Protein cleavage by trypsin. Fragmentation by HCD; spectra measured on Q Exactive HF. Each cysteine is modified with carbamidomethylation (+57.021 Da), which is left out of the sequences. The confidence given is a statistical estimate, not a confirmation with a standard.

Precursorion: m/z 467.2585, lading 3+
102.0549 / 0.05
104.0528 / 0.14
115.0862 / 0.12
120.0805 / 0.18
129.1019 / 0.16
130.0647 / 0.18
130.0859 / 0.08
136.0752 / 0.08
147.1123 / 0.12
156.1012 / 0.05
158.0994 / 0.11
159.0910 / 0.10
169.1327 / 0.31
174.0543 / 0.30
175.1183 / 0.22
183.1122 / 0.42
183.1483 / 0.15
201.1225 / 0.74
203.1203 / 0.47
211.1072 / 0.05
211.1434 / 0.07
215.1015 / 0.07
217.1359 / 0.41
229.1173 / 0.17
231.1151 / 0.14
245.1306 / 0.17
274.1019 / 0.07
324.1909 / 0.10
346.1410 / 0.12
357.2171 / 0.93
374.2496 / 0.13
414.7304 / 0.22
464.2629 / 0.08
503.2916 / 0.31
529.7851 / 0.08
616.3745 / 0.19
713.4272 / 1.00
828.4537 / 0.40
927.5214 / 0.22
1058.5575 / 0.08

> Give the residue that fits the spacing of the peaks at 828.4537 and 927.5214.
Observed 99.0677, residue mass 99.0684, matched to valine (V).

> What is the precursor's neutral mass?
1398.754 Da, where the mass equals 3 times (m/z − 1.00728).

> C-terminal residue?
Arginine (R).

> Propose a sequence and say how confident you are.
EVIMVDPLEAKR (99%)

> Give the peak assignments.
ion	m/z
y6	713.4272
y6++	357.2171
a2	201.1225
internal MV-CO	203.1203
internal IM-CO	217.1359
y7	828.4537
y4	503.2916
y7++	414.7304
y1	175.1183
y8	927.5214
y5	616.3745
internal IM	245.1306
b2	229.1173
internal PL-CO	183.1483
immonium M	104.0528
internal MV	231.1151
y3	374.2496
internal MVD	346.1410
b3-H2O	324.1909
y9++	529.7851
y8++	464.2629
y9	1058.5575
internal VD	215.1015
internal PL	211.1434
b2-H2O	211.1072
a1	102.0549